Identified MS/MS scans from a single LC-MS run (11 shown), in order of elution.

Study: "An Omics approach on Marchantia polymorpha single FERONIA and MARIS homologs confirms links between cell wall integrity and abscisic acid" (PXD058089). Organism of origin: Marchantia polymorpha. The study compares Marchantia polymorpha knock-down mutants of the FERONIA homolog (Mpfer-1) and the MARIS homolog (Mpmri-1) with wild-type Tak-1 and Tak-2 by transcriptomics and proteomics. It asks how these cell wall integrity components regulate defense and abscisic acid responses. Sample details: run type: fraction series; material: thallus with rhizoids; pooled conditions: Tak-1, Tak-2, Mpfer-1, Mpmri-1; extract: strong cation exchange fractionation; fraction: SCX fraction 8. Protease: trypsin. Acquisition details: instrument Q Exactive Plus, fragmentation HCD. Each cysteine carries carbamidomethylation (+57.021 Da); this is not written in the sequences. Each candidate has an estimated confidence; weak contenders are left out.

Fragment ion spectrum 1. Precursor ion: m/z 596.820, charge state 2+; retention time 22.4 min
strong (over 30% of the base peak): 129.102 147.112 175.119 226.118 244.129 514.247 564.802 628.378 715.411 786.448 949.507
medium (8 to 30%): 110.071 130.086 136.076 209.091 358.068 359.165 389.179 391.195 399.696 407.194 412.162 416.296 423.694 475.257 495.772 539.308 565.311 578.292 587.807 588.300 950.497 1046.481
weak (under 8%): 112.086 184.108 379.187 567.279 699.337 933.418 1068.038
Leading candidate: DKYASPDKLR (99%)
Molecular formula: C52H85N15O17 | Calculated mass: 1191.6248 Da | Protein: rhamnogalacturonan endolyase (AXG93_731s1150, A0A176VQJ8) | Residues: 345-354 | Order not shown by the fragments: P6-D7, K8-L9
Peaks accounted for: {"imm. R-NH3": 112.086, "imm. Y": 136.076, "y1": 175.119, "b2-H2O": 226.118, "b2": 244.129, "b7^2+": 389.179, "b3": 407.194, "y3": 416.296, "y8^2+": 475.257, "y9^2+": 539.308, "parent-H2O^2+": 587.807, "parent-NH3^2+": 588.300, "y5": 628.378, "y6": 715.411, "y7": 786.448, "y8": 949.507}

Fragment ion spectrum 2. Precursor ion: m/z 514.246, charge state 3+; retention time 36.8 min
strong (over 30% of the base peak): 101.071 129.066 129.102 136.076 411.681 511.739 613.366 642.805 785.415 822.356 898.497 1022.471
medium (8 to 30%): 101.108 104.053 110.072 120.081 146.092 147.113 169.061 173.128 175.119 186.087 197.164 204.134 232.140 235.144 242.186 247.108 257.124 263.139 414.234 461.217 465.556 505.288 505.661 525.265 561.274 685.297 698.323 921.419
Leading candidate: AGQYVTVHCTGYGK (99%)
Molecular formula: C67H101N19O21S | Calculated mass: 1539.7140 Da | Order not shown by the fragments: A1-G2, T10-Y12
Peaks accounted for: {"a2": 101.071, "imm. K": 101.108, "imm. H": 110.072, "b2": 129.066, "y1-H2O": 129.102, "imm. Y": 136.076, "y1": 147.113, "GQ internal": 186.087, "y2": 204.134, "b3": 257.124, "y5^2+": 263.139, "y7^2+": 411.681, "y8^2+": 461.217, "y9^2+": 511.739, "y5": 525.265, "y10^2+": 561.274, "y11^2+": 642.805, "y6": 685.297, "y12-NH3^2+": 698.323, "y7": 822.356, "y8": 921.419, "y9": 1022.471}
Further peaks fit a co-eluting peptide: KLGDPIVER/2 at m/z 513.80, with y1 175.119, b2 242.186, b4 414.234, y5 613.366, y7 785.415, y8 898.497

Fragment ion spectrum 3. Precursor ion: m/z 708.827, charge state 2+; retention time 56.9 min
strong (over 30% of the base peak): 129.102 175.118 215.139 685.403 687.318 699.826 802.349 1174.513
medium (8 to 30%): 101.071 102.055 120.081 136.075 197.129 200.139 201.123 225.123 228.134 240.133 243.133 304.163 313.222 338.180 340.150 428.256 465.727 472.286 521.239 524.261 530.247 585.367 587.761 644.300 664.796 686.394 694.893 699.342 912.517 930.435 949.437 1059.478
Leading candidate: EIDEKDYWYR (99%)
Molecular formula: C65H89N15O21 | Calculated mass: 1415.6357 Da | Order not shown by the fragments: none
Peaks accounted for: {"a1": 102.055, "imm. Y": 136.075, "y1": 175.118, "a2": 215.139, "b2-H2O": 225.123, "b2": 243.133, "y2": 338.180, "b3-H2O": 340.150, "y6^2+": 465.727, "y7-H2O^2+": 521.239, "y3": 524.261, "y7^2+": 530.247, "y8^2+": 587.761, "y9^2+": 644.300, "y4": 687.318, "parent-H2O^2+": 699.826, "y5": 802.349, "y6": 930.435, "y7": 1059.478, "y8": 1174.513}

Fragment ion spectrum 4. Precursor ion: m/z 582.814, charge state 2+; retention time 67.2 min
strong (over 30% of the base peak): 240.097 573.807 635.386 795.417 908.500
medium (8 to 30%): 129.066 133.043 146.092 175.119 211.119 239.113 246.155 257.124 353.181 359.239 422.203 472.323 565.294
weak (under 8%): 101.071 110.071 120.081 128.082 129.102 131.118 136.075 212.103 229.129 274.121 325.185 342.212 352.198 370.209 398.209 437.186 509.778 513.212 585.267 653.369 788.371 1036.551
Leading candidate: QQLCYILAR (99%)
Molecular formula: C51H85N15O14S | Calculated mass: 1163.6121 Da | Order not shown by the fragments: none
Peaks accounted for: {"a1": 101.071, "imm. C(cam)": 133.043, "imm. Y": 136.075, "y1": 175.119, "a2": 229.129, "b2-H2O": 239.113, "b2-NH3": 240.097, "y2": 246.155, "b2": 257.124, "LC internal": 274.121, "a3": 342.212, "b3-H2O": 352.198, "b3-NH3": 353.181, "y3": 359.239, "b3": 370.209, "y6^2+": 398.209, "LCY internal": 437.186, "y4": 472.323, "b4-NH3": 513.212, "parent-H2O^2+": 573.807, "y5": 635.386, "b6-H2O": 788.371, "y6": 795.417, "y7": 908.500, "y8": 1036.551}

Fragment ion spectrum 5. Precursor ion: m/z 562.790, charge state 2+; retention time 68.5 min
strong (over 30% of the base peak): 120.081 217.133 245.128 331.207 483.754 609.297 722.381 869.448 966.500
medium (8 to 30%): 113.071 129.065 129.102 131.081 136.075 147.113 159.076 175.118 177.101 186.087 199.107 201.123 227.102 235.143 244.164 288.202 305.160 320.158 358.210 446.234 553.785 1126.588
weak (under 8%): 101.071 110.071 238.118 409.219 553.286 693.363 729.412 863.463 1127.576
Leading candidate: GTPFLYDGVR (99%)
Molecular formula: C52H77N13O15 | Calculated mass: 1123.5662 Da | Protein: Uncharacterized protein (AXG93_1847s1310, A0A176VFI7) | Residues: 196-205 | Order not shown by the fragments: G1-T2, G8-V9
Peaks accounted for: {"imm. F": 120.081, "a2": 131.081, "imm. Y": 136.075, "b2": 159.076, "y1": 175.118, "TP internal": 199.107, "PF-CO internal": 217.133, "b3-H2O": 238.118, "PF internal": 245.128, "y3": 331.207, "PFL internal": 358.210, "y4": 446.234, "y8^2+": 483.754, "parent-H2O^2+": 553.785, "y5": 609.297, "y6": 722.381, "y7": 869.448, "y8": 966.500}

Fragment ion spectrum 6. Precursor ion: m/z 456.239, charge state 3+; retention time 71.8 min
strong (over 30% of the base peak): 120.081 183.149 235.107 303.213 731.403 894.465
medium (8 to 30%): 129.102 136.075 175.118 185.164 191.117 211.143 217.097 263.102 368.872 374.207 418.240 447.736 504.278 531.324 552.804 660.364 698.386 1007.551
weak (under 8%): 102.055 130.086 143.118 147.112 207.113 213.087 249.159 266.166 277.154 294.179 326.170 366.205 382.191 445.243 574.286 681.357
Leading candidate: FDPLYAELDKR (99%)
Molecular formula: C63H95N15O19 | Calculated mass: 1365.6929 Da | Order not shown by the fragments: F1-D2
Peaks accounted for: {"imm. E": 102.055, "imm. F": 120.081, "imm. Y": 136.075, "y1": 175.118, "PL-CO internal": 183.149, "PL internal": 211.143, "DP internal": 213.087, "a2": 235.107, "LY-CO internal": 249.159, "b2": 263.102, "y4^2+": 266.166, "LY internal": 277.154, "y2": 303.213, "DPL internal": 326.170, "y6^2+": 366.205, "y9^3+": 368.872, "PLY internal": 374.207, "y3": 418.240, "PLYA internal": 445.243, "y7^2+": 447.736, "y8^2+": 504.278, "y4": 531.324, "y9^2+": 552.804, "PLYAE internal": 574.286, "y5": 660.364, "y6": 731.403, "y7": 894.465, "y8": 1007.551}

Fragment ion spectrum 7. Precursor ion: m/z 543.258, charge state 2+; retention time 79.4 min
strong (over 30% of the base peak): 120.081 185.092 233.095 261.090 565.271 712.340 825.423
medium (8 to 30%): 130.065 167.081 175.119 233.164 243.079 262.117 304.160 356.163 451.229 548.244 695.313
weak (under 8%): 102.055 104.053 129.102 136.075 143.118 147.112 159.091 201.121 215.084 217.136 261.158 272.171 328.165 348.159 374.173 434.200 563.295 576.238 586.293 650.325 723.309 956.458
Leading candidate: EMLFNFER (99%)
Molecular formula: C49H72N12O14S | Calculated mass: 1084.5012 Da | Protein: Lipoxygenase (AXG93_2381s1250, A0A176VNA9) | Residues: 841-848 | Order not shown by the fragments: none
Peaks accounted for: {"a1": 102.055, "imm. M": 104.053, "imm. F": 120.081, "y1": 175.119, "a2": 233.095, "LF-CO internal": 233.164, "b2-H2O": 243.079, "b2": 261.090, "LF internal": 261.158, "FN internal": 262.117, "y2": 304.160, "y5-NH3^2+": 348.159, "b3-H2O": 356.163, "b3": 374.173, "y3-NH3": 434.200, "y3": 451.229, "y4-NH3": 548.244, "y4": 565.271, "y5-NH3": 695.313, "y5": 712.340, "y6": 825.423, "y7": 956.458}

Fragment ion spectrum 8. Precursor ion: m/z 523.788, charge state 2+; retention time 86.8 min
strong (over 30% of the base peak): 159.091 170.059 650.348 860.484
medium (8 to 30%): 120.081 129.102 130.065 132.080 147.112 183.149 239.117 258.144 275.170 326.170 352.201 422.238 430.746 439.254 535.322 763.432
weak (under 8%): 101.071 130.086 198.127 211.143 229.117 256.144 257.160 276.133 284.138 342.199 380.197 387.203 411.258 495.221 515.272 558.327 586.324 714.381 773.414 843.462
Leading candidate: WPLDIFQK (99%)
Molecular formula: C52H75N11O12 | Calculated mass: 1045.5597 Da | Protein: Alpha-1,4 glucan phosphorylase (AXG93_4145s1050, A0A176WM91) | Residues: 451-458 | Order not shown by the fragments: none
Peaks accounted for: {"imm. Q": 101.071, "imm. F": 120.081, "y1-H2O": 129.102, "y1-NH3": 130.086, "y1": 147.112, "imm. W": 159.091, "PL-CO internal": 183.149, "PL internal": 211.143, "LD internal": 229.117, "a2": 256.144, "y2-H2O": 257.160, "y2-NH3": 258.144, "y2": 275.170, "FQ internal": 276.133, "b2": 284.138, "PLD internal": 326.170, "LDI internal": 342.199, "y3": 422.238, "y7^2+": 430.746, "PLDI internal": 439.254, "parent-NH3^2+": 515.272, "y4": 535.322, "PLDIF internal": 586.324, "y5": 650.348, "PLDIFQ internal": 714.381, "y6": 763.432, "y7-NH3": 843.462, "y7": 860.484}

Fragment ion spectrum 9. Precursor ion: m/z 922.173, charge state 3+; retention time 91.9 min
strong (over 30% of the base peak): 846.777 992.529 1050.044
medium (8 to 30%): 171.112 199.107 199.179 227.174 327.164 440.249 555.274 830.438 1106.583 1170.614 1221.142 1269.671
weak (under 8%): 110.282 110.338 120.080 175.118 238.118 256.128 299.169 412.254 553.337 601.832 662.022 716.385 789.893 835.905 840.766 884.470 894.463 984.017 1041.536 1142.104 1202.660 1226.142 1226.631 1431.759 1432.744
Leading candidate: ILPTGAIDPVQGTALDFLEQRPVGTR (90%)
Molecular formula: C123H202N34O38 | Calculated mass: 2763.4919 Da | Order not shown by the fragments: P9-V10, G12-D16, F17-T25
Peaks accounted for: {"imm. F": 120.080, "PT-CO internal": 171.112, "y1": 175.118, "PT internal": 199.107, "a2": 199.179, "b2": 227.174, "PTG-H2O internal": 238.118, "PTG internal": 256.128, "PTGA internal": 327.164, "PTGAI internal": 440.249, "b6": 553.337, "PTGAID internal": 555.274, "y10^2+": 601.832, "y15^2+": 830.438, "y24^3+": 846.777, "y25^3+": 884.470, "y16^2+": 894.463, "y18-NH3^2+": 984.017, "y18^2+": 992.529, "y19-NH3^2+": 1041.536, "y19^2+": 1050.044, "y20^2+": 1106.583, "y21^2+": 1142.104, "y22^2+": 1170.614, "y10": 1202.660, "y23^2+": 1221.142, "y24^2+": 1269.671}

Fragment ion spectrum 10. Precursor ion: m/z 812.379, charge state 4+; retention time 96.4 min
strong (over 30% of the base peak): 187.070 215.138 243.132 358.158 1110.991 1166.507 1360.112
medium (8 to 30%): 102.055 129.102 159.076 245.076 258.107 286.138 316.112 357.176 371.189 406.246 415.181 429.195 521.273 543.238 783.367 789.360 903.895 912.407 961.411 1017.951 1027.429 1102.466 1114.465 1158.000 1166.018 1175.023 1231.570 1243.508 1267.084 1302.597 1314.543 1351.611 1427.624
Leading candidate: IEDAVDAAIQWLDHNQLAESDEFDDKMK (99%)
Molecular formula: C140H212N36O51S | Calculated mass: 3245.4823 Da | Protein: Uncharacterized protein (AXG93_3506s1130, A0A176VKF2) | Residues: 576-603 | Order not shown by the fragments: I1-E2, H14-Q16, F23-D24, K26-K28
Peaks accounted for: {"imm. E": 102.055, "y1-H2O": 129.102, "DA-CO internal": 159.076, "DA internal": 187.070, "a2": 215.138, "b2": 243.132, "ED internal": 245.076, "DAA internal": 258.107, "DAV internal": 286.138, "EDA internal": 316.112, "AVDA internal": 357.176, "b3": 358.158, "DAAI internal": 371.189, "y3": 406.246, "EDAV internal": 415.181, "b4": 429.195, "y4": 521.273, "y6": 783.367, "y15^2+": 903.895, "y7": 912.407, "y16^2+": 961.411, "y17^2+": 1017.951, "y8": 1027.429, "y18^2+": 1110.991, "y9": 1114.465, "y19-H2O^2+": 1166.018, "y19-NH3^2+": 1166.507, "y19^2+": 1175.023, "y20^2+": 1231.570, "y10": 1243.508, "y21^2+": 1267.084, "y22^2+": 1302.597, "y11": 1314.543, "y23-NH3^2+": 1351.611, "y23^2+": 1360.112, "y12": 1427.624}

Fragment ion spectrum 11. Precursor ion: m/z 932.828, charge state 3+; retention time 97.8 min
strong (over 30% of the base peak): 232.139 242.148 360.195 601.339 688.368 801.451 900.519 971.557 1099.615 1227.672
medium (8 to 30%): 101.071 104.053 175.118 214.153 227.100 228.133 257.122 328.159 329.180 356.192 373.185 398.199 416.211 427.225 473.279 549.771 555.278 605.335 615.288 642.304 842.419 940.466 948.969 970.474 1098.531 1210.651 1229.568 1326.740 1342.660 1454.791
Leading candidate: QISSPESLQQMLQVQQAVLSQLQGR (95%) or IQSSPESLQQMLQVQQAVLSQLQGR (5%)
Molecular formula: C118H202N36O40S | Calculated mass: 2795.4600 Da | Order not shown by the fragments: Q1-I2, P5-E6, S7-L8
Peaks accounted for (top candidate): {"a1": 101.071, "imm. M": 104.053, "y1": 175.118, "a2": 214.153, "PE internal": 227.100, "QV internal": 228.133, "y2": 232.139, "b2": 242.148, "QQ internal": 257.122, "QQA internal": 328.159, "b3": 329.180, "QVQ internal": 356.192, "y3": 360.195, "QML internal": 373.185, "b4-H2O": 398.199, "b4": 416.211, "VQQA internal": 427.225, "y4": 473.279, "y5": 601.339, "y11-H2O^2+": 605.335, "b6": 642.304, "y6": 688.368, "y7": 801.451, "b8": 842.419, "y8": 900.519, "b9": 970.474, "y9": 971.557, "b10": 1098.531, "y10": 1099.615, "y11-NH3": 1210.651, "y11": 1227.672, "b11": 1229.568, "y12": 1326.740, "b12": 1342.660, "y13": 1454.791}